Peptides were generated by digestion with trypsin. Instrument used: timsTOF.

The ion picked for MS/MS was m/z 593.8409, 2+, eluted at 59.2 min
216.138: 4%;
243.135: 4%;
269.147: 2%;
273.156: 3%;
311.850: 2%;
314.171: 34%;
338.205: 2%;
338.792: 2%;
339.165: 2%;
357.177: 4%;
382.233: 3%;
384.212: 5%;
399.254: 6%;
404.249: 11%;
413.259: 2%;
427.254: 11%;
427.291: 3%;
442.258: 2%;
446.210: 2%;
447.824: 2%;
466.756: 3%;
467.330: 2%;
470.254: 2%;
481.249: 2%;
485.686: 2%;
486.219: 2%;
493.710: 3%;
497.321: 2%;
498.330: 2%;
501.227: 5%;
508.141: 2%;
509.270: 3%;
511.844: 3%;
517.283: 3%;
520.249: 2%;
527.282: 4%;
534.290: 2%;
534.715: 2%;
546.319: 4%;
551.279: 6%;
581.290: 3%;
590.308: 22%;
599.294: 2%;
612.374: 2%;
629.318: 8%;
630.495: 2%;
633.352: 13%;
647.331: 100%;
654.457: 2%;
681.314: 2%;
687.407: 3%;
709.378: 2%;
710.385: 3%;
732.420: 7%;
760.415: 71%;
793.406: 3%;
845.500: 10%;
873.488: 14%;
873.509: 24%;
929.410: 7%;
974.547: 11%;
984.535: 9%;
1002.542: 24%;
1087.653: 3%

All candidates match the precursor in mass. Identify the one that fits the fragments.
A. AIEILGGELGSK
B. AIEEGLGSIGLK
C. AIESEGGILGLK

A: AIEILGGELGSK. Compare the matched b and y ions: 8 for A, 3 for B and 3 for C.

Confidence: probable
Ions assigned:
404.249  y4+
590.308  y6+
647.331  y7+
760.415  y8+
873.509  y9+
1002.542  y10+
314.171  b3+
427.254  b4+
216.138  y2-H2O+
273.156  y3-H2O+
629.318  y7-H2O+
984.535  y10-H2O+
243.135  int. IE
357.177  int. LGGE
Likely interfering peptide: VLELVSITANK (2+), giving y5+ 546.319, y6+ 633.352, y7+ 732.420, y8+ 845.500, y9+ 974.547